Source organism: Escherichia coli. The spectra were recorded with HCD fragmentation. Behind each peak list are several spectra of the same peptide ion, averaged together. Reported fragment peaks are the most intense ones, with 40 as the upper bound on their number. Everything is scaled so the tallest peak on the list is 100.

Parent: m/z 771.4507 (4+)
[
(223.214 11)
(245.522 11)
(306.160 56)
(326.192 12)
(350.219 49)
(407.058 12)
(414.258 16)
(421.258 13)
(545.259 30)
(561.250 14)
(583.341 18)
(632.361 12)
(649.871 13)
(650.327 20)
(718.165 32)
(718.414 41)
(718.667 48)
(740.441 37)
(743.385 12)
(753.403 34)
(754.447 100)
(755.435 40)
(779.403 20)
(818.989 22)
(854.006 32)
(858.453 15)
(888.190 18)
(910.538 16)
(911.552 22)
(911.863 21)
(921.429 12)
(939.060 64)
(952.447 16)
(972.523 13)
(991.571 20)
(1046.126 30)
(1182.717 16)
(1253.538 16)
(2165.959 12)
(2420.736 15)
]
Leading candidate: VLHATQ(+0.98)ELVTLGLAKPILIGRPNVIEMR
Probability: 0.85
PTMs: deamidation on Q6 | Elemental formula: C139H240N38O38S | Monoisotopic mass: 3081.7736 Da | Share of listed intensity explained: 52% | Protein's organism: Escherichia coli
Identified fragments: y13^2 754.447 | y17^2 939.060 | y2 306.160 | b3 350.219 | y26^4+i 718.667 | y26^4 718.414 | y15^2 854.006 | y19^2 1046.126 | y25^3 911.863 | y24^3 888.190 | y16^2 910.538 | y7 858.453 | b4 421.258 | y6-18 743.385 | b12^2 632.361